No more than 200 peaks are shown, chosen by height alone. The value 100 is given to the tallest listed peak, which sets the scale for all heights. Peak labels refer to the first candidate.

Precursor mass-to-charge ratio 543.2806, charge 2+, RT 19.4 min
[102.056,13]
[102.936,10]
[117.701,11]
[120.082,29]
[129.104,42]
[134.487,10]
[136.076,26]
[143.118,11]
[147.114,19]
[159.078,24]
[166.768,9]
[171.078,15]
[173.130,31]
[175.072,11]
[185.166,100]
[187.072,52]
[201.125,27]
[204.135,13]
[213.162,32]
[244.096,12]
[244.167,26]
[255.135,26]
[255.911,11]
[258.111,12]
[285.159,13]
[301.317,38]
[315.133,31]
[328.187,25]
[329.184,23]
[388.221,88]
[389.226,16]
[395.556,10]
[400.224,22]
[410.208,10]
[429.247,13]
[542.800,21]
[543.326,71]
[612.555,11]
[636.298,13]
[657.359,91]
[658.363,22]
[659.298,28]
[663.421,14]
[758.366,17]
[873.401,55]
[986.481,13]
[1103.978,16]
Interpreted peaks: 185.166 = a2, 873.401 = y8, 129.104 = y1-H2O, 213.162 = b2, 659.298 = y6, 244.167 = y2, 328.187 = b3, 147.114 = y1, 758.366 = y7, 429.247 = y4, 986.481 = y9
Putative peptide: VLDVN(deam)DNAPK (probable, 90%)
Molecular formula: C46H76N12O18 | Intensity explained: 30% | Bond coverage: 7 of 9 | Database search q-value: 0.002 | Protein: Cadherin-11 (CDH11, P55287) | Position in protein: 478-487 | Taxon: Homo sapiens | Precursor neutral mass: 1084.547 Da

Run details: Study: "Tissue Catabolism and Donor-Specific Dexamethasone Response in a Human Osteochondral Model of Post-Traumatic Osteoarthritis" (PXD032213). This sample is of Homo sapiens origin. The sample: material: explant culture medium; clinical group: normal (Collins grade 0-1); treatment: no treatment; time: pooled medium days 3-21; medium: low-glucose phenol red-free DMEM. The digesting enzyme was trypsin. The fragmentation method was HCD, and the measurements were made on Q Exactive HF-X.